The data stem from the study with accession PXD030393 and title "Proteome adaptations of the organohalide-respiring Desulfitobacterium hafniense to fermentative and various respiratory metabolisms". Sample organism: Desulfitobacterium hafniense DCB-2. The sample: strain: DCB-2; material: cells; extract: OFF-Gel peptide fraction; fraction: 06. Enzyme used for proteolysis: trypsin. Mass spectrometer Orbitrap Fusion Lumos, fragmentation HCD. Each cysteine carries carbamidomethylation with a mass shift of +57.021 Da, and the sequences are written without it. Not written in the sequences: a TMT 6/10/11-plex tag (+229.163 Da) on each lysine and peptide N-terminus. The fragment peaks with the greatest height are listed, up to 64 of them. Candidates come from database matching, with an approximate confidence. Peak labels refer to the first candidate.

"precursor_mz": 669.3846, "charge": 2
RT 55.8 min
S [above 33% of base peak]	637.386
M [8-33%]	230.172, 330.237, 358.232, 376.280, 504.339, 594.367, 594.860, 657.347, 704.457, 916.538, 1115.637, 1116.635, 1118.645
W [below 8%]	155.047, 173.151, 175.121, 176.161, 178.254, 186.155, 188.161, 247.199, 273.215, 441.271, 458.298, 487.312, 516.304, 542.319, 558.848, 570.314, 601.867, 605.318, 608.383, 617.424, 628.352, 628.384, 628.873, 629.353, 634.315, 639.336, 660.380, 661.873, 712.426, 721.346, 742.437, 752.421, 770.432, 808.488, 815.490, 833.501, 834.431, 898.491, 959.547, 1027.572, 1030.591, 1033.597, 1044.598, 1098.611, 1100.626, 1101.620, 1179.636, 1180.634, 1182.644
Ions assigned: 376.280 y1, 504.339 y2, 617.424 y3, 704.457 y4, 833.501 y5, 358.232 b1, 634.315 b3, 721.346 b4, 834.431 b5, 487.312 y2-NH3, 815.490 y5-H2O, 916.538 y6-CH4SO, 441.271 b2-CH4SO, 570.314 b3-CH4SO, 657.347 b4-CH4SO, 770.432 b5-CH4SO, 898.491 b6-CH4SO, 330.237 a1, 637.386 precursor-CH4SO²⁺, 660.380 precursor-H2O²⁺, 230.172 tag ion
Suggested sequence: QM(ox)ESIQK
Match confidence: 99%
Competing matches: none
Elemental formula: C51[13C]8H102N12[15N]2O18S; Calculated mass: 1336.7426 Da; Explained intensity: 60%; Protein match: Methyl-accepting chemotaxis sensory transducer with Cache sensor (Dhaf_0079, B8FY43); Protein positions: 379-385; Protein's organism: Desulfitobacterium hafniense